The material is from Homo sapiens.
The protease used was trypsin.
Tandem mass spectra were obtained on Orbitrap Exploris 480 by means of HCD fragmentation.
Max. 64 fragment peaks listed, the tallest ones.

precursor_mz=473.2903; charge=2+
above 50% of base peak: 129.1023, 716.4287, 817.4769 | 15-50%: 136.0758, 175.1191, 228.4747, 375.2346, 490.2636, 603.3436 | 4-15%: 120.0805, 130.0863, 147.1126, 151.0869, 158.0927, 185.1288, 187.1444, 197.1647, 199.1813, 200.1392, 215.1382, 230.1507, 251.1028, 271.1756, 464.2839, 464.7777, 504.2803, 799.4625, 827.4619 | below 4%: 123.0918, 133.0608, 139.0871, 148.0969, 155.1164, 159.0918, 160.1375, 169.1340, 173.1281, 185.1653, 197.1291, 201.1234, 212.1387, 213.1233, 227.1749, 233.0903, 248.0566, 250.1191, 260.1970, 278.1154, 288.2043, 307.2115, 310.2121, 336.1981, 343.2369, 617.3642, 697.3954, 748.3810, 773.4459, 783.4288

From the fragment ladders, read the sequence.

The precursor at m/z 473.2903, charge 2+, has a neutral mass of 944.566 Da.

y ladder from the C-terminus, baseline water + proton = 19.018:
y1 175.1191: +156.1013 = R
y2 288.2043: +113.0852 = L/I
y3 375.2346: +87.0303 = S
y4 490.2636: +115.0290 = D
y5 603.3436: +113.0800 = L/I
y6 716.4287: +113.0851 = L/I
y7 817.4769: +101.0482 = T
Step from the last y ion to MH+: 128.10 = K

b series read N-terminus first; origin at a proton (1.007):
b2 230.1507: +229.1434 = a mass that would fit K + T
b3 343.2369: +113.0862 = L/I

So the match is KTLLDSLR, and its mass works out to 944.565 Da. Caveat: nothing in these steps tells L from I.

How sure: high
Peak assignments:
ion	m/z
y1-17	158.09
internal SL-28	173.13
y1	175.12
internal TL-28	187.14
internal TL-18	197.13
internal LL-28	199.18
internal SL	201.12
b2-18	212.14
b2-17	213.12
internal TL	215.14
internal LL	227.17
b2	230.15
y2-17	271.18
y2	288.20
b3	343.24
y3	375.23
parent-18^2	464.28
parent-17^2	464.78
y4	490.26
y5	603.34
y6	716.43
y7-18	799.46
y7	817.48